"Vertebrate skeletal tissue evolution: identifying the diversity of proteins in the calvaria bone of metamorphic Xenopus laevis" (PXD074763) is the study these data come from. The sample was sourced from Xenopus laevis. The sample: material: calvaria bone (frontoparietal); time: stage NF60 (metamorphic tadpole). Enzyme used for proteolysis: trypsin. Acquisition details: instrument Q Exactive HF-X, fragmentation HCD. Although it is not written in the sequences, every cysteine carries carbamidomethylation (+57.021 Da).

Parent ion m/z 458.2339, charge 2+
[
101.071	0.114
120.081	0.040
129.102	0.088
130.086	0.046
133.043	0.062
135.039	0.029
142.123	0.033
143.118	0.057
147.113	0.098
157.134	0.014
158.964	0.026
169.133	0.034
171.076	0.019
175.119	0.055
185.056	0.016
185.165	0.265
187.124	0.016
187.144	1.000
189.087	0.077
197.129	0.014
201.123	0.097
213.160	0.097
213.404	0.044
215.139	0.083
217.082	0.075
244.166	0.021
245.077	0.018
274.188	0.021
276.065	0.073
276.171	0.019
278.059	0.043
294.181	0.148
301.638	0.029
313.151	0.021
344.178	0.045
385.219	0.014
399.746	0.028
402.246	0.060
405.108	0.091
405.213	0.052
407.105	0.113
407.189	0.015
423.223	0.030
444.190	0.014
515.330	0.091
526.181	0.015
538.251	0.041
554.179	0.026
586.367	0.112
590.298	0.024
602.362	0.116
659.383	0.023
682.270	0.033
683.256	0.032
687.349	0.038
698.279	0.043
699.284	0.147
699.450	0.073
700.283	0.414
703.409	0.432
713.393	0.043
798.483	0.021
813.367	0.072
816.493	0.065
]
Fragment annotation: 147.113 = y1 +K, 244.166 = y2 +P, 590.298 = y5 +TNM, 687.349 = y6 +P, 344.178 = y6^2+, 129.102 = y1-H2O, 130.086 = y1-NH3, 201.123 = a2
Candidates: {"DLPTNMPK": "55%"}